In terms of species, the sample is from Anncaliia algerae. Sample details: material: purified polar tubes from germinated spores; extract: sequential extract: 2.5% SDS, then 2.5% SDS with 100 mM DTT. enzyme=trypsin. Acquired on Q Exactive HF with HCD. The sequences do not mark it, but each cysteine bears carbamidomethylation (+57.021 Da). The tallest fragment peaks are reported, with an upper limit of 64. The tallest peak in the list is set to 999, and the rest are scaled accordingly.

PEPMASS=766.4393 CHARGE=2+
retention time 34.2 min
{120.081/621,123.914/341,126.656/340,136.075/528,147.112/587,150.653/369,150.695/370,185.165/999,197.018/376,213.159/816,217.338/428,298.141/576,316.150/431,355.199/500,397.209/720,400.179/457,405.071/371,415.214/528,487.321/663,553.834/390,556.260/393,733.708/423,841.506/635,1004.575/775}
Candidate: VIDSIYPSGIINLK (fairly confident)
Calculated mass: 1530.8657 Da | Error: -1.1 ppm | Matched intensity: 57% | Protein's organism: Anncaliia algerae | Neutral mass: 1530.864 Da | Residues whose order the peaks leave open: V1-I2, D3-S4, P7-I10, I11-L13
Fragment ions: 136.075 = imm. Y; 147.112 = y1; 185.165 = a2; 213.159 = b2; 298.141 = internal IDS-H2O; 316.150 = internal IDS; 397.209 = b4-H2O; 415.214 = b4; 487.321 = y4; 841.506 = y8; 1004.575 = y9